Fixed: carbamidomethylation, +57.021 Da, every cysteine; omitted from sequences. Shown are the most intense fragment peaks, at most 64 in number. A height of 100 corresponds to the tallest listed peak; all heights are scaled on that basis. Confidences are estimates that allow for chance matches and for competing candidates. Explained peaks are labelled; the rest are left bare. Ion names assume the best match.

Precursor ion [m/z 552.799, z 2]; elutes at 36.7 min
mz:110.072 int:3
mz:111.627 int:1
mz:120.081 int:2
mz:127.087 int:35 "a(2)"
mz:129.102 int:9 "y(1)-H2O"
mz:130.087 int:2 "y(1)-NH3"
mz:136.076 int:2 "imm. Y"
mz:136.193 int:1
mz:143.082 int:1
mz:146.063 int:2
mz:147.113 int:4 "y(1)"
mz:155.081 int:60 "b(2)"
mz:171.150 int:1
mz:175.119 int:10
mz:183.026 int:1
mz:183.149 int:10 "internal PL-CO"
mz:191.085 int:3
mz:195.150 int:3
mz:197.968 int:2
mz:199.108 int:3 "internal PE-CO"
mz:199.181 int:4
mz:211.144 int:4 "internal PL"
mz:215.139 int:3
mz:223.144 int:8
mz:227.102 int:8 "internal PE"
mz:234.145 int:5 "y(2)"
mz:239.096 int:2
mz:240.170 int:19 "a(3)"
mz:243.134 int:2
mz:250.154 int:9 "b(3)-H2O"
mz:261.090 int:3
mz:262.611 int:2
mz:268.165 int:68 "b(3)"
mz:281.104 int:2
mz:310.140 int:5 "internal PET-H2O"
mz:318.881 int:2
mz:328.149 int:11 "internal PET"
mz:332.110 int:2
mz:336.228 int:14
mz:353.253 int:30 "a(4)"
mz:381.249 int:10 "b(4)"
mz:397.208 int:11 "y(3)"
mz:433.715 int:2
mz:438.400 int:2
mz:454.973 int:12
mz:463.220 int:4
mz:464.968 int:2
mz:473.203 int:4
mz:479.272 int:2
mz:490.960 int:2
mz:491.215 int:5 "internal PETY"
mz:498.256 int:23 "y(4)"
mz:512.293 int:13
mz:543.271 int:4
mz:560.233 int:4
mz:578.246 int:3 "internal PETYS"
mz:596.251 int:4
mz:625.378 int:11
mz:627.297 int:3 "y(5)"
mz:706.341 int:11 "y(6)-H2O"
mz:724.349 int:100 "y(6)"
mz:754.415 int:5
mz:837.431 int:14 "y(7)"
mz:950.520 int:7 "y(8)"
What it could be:
  GPLLPETYSK [99%]
Modifications: none
Molecular formula: C51H81N11O16
Calculated mass: 1103.5863 Da
Matched intensity: 77%
Order not fixed by the main ion series: G1-P2

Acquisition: Taxonomy: Homo sapiens. Proteolysis was carried out with trypsin. The experiment used HCD for fragmentation.